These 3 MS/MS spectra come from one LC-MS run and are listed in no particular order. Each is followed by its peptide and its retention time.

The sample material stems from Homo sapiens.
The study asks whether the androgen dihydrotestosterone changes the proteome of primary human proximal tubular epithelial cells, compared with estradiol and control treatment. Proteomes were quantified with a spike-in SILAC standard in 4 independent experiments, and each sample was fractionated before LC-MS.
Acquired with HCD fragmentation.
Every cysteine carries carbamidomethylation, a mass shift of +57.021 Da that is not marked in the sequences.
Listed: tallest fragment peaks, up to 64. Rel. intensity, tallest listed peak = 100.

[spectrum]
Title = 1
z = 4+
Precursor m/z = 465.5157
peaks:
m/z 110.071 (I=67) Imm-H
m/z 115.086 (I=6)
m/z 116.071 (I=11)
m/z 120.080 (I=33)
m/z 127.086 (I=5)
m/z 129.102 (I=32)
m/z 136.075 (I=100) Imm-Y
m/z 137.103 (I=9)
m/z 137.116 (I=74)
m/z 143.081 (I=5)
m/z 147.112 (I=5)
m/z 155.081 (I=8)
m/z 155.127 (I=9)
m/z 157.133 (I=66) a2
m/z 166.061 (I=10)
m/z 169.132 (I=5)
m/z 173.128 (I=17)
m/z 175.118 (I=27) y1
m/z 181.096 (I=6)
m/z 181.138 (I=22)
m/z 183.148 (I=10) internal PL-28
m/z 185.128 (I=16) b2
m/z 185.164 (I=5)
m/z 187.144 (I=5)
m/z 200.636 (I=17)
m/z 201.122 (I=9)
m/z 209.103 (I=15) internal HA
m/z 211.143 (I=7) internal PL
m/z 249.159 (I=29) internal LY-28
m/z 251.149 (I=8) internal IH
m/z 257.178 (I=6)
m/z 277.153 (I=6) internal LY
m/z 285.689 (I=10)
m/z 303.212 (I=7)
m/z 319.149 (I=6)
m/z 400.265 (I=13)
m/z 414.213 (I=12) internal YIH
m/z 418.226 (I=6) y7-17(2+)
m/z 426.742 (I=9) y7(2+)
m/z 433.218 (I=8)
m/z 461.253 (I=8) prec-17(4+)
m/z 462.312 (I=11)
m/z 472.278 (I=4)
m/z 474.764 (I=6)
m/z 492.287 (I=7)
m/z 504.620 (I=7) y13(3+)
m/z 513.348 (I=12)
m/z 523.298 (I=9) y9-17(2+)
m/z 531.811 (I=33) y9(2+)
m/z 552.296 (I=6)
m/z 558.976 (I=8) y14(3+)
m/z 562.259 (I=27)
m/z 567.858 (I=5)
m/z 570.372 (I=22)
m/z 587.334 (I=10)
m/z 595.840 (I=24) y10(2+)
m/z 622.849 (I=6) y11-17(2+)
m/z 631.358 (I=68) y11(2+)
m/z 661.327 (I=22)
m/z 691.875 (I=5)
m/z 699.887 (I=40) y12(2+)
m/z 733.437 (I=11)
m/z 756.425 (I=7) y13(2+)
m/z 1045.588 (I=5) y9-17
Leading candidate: ALYIHAQPLHSRLPSR
Match confidence: 99%
Retention time: 23.3 min

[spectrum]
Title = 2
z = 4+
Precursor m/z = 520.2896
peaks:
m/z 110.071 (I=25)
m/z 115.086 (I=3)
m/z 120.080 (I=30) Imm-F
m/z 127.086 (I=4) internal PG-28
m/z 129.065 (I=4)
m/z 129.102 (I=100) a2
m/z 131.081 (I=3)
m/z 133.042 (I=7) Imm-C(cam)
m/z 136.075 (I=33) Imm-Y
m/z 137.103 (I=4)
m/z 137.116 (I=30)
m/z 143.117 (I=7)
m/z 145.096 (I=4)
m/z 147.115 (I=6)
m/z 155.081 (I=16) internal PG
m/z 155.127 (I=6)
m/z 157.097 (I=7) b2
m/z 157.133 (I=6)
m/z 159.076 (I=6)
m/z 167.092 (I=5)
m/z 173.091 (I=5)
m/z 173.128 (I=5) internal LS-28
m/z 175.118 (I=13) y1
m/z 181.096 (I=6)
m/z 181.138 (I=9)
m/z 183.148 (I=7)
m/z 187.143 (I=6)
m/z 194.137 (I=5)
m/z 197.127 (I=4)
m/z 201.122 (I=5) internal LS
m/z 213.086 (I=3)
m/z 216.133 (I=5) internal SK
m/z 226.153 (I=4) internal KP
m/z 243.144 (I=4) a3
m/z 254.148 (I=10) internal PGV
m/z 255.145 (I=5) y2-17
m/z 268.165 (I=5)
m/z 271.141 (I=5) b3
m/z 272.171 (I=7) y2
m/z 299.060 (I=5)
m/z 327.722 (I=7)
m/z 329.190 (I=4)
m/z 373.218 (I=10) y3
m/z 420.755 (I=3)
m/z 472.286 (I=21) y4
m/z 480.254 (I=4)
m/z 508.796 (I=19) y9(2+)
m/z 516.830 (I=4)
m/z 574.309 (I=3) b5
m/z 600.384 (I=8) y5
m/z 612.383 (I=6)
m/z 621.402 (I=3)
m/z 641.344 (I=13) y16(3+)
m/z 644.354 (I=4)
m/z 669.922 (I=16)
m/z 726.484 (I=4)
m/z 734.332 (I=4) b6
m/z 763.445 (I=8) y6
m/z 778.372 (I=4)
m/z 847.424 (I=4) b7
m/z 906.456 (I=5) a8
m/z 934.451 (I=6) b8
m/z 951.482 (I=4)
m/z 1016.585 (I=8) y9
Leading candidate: GVNRFCLSKPGVYKVTPR
Match confidence: 99%
Retention time: 24.3 min

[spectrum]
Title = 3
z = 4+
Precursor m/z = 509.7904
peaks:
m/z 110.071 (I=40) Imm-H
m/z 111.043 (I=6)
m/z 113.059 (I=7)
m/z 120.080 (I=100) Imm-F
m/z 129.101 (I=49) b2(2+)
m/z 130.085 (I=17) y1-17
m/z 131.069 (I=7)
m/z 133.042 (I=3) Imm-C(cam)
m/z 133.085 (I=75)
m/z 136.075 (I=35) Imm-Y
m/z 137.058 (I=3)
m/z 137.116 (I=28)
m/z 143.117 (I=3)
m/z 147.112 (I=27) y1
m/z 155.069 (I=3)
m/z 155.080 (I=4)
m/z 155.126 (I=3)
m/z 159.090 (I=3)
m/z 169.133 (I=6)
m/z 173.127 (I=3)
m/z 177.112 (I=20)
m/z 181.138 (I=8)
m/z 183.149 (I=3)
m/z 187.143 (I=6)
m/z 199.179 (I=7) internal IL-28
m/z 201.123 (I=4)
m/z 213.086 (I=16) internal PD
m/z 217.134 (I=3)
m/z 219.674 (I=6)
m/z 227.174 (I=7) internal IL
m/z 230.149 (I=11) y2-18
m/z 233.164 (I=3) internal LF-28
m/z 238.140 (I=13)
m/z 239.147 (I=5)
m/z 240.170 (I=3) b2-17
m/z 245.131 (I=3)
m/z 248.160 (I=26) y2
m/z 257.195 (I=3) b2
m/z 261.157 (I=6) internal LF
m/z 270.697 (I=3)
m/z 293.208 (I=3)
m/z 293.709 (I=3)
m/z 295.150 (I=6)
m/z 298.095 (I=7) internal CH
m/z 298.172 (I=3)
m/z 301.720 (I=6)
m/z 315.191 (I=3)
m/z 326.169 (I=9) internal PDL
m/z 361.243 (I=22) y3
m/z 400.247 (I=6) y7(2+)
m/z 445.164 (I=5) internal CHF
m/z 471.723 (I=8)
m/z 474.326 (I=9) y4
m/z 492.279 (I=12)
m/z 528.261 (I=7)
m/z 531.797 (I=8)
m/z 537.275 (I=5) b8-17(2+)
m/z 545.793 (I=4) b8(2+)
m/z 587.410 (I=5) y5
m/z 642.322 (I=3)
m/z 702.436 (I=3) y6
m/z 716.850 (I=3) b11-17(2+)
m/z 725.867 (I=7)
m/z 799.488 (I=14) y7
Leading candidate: KKILFYCHFPDLLLTK
Match confidence: 99%
Retention time: 39.0 min